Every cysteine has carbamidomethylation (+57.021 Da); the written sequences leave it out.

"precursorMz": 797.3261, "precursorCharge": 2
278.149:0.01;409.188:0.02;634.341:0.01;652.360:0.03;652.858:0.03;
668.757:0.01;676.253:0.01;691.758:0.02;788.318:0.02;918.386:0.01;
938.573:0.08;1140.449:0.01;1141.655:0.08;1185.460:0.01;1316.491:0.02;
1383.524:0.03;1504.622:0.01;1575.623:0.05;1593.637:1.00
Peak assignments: 278.149 = y(2)+, 409.188 = y(3)+, 668.757 = y(10)++, 676.253 = b(5)+, 788.318 = precursor-H2O++, 918.386 = y(7)+, 1185.460 = b(9)+, 1316.491 = b(10)+, 1593.637 = precursor+
ID: KECEEYCSVMMK
Match confidence: 0.90
Alternative assignments: n/a
Molecular formula: C64H104N16O23S4 | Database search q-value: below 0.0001 | Stretches of unproven order: K1-E2, C3-E5, Y6-V9, M11-K12

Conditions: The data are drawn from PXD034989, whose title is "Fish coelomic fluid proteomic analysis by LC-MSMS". Enzyme: trypsin. Run on timsTOF Pro.